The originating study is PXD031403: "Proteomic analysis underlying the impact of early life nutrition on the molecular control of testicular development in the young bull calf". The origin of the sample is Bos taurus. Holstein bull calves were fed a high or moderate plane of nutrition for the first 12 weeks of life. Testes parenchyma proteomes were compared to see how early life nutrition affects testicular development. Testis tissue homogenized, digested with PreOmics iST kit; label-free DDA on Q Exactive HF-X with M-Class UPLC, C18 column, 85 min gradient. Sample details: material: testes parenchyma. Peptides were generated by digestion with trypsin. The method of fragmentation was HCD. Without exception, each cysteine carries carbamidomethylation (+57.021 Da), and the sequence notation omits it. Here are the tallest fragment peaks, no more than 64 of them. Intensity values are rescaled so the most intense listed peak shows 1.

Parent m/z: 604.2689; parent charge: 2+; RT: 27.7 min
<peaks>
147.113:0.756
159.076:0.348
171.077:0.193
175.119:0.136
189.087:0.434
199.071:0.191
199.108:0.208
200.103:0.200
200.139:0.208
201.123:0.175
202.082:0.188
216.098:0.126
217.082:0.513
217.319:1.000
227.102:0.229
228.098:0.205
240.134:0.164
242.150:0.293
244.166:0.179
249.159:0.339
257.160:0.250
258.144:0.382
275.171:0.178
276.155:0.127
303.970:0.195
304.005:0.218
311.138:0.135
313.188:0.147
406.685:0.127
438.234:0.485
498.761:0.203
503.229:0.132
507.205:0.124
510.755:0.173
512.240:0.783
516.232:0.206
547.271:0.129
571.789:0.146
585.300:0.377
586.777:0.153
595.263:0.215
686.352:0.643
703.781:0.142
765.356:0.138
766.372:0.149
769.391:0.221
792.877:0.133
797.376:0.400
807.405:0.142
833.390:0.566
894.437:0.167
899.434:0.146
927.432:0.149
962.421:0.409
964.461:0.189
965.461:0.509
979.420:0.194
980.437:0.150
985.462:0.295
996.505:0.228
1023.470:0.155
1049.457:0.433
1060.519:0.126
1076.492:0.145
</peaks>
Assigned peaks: 147.113 is y1 +K | 275.171 is y2 +Q | 438.234 is y3 +Y | 585.300 is y4 +F | 686.352 is y5 +T | 833.390 is y6 +M(ox) | 962.421 is y7 +E | 1049.457 is y8 +S | 159.076 is b2 +AS | 257.160 is y2-H2O | 258.144 is y2-NH3 | 769.391 is y6-CH4SO | 985.462 is y8-CH4SO | 516.232 is y8-H2O++ | 228.098 is b3-H2O | 595.263 is precursor-H2O++
Top hit: ASSEM(ox)TFYQK (0.99)
Molecular formula: C52H78N12O19S
Calculated mass: 1206.5227 Da
Precursor mass error: +0.5 ppm
Intensity explained: 36%
Bonds covered: 8 of 9
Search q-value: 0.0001
Organism: Bos taurus
Residues whose order the peaks leave open: A1-S2